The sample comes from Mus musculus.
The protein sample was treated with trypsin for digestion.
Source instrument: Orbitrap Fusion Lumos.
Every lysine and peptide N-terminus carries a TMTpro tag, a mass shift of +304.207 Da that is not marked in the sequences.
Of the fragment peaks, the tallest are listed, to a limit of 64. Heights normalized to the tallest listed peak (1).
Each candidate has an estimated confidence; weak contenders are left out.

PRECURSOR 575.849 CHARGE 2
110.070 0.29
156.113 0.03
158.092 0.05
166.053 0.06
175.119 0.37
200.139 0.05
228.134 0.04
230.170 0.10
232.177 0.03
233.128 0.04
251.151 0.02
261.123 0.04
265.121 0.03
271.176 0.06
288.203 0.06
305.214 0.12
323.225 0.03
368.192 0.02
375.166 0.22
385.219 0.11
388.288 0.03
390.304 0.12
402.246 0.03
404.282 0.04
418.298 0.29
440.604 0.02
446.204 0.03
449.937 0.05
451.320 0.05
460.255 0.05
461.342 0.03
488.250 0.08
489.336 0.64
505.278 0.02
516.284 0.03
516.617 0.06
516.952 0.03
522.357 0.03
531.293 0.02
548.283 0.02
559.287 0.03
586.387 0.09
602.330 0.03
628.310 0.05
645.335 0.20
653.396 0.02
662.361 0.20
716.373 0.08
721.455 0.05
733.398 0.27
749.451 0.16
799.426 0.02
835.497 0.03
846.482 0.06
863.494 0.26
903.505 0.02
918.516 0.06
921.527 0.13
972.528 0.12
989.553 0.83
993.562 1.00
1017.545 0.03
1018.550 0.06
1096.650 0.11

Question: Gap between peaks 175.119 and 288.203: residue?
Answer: A gap of 113.084 fits leucine or isoleucine (L/I), residue mass 113.084.

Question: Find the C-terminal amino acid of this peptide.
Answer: R, arginine.

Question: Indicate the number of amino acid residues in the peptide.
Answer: Peptide length = 7 residues.

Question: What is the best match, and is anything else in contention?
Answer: LAPYNIR 99%

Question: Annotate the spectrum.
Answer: 175.119 = y1 | 288.203 = y2 | 402.246 = y3 | 662.361 = y5 | 733.398 = y6 | 418.298 = b1 | 489.336 = b2 | 586.387 = b3 | 749.451 = b4 | 863.494 = b5 | 158.092 = y1-NH3 | 271.176 = y2-NH3 | 385.219 = y3-NH3 | 548.283 = y4-NH3 | 645.335 = y5-NH3 | 716.373 = y6-NH3 | 390.304 = a1 | 461.342 = a2 | 721.455 = a4 | 835.497 = a5 | 200.139 = int NI-CO | 228.134 = int NI | 233.128 = int PY-CO | 261.123 = int PY | 375.166 = int PYN | 446.204 = int APYN | 488.250 = int PYNI | 305.214 = intact tag

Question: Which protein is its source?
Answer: Zinc finger protein 185 (Znf185, Q62394), residues 9 to 15 (other genes whose proteins hold it: 1).

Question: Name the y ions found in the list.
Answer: y1, y2, y3, y5 and y6.

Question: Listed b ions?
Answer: b1, b2, b3, b4 and b5.

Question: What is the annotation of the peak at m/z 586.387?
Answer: That peak, m/z 586.387, is b3: the first 3 residues (LAP), charge 1+.